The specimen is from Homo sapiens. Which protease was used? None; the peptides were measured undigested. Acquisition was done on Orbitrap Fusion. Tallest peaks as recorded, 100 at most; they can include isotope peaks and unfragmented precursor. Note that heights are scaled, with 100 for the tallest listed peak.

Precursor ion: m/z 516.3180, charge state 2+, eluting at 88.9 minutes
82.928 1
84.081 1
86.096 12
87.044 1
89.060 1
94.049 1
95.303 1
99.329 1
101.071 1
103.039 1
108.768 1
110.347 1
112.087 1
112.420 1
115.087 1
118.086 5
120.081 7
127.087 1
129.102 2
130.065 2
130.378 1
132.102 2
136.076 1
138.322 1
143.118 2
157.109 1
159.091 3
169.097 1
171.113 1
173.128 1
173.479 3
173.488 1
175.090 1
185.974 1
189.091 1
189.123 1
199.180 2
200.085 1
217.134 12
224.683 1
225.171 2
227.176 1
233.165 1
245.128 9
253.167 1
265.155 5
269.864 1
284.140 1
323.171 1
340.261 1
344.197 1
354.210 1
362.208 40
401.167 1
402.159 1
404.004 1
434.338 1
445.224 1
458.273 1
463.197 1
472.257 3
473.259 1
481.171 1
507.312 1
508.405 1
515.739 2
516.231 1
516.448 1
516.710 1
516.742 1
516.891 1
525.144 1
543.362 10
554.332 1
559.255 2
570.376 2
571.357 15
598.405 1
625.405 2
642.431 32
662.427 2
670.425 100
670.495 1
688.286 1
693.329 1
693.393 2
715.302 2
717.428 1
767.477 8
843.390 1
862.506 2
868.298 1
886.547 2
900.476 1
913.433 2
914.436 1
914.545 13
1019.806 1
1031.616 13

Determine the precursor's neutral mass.
Mass (neutral) 1030.621 Da, computed as (m/z − 1.00728) × 2.

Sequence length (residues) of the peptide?
9 residues long.

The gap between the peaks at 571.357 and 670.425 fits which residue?
Observed 99.068, residue mass 99.068, matched to valine (V).

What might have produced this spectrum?
RLTSLVPFV
Certainty: very strong, 99%
Not ruled out: none

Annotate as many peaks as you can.
b6 = 670.425, y3 = 362.208, a6 = 642.431, b5 = 571.357, b8 = 914.545, imm(L/I) = 86.096, internal-PF-CO = 217.134, a5 = 543.362, internal-PF = 245.128, b7 = 767.477, imm(F) = 120.081, y1 = 118.086, y2 = 265.155, a8 = 886.547, precursor-H2O 2+ = 507.312, b5-NH3 = 554.332, y3-H2O = 344.197, b3-NH3 = 354.210, b2-NH3 = 253.167, imm(R-NH3) = 112.087, b4 = 458.273

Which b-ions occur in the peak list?
b4, b5, b6, b7 and b8.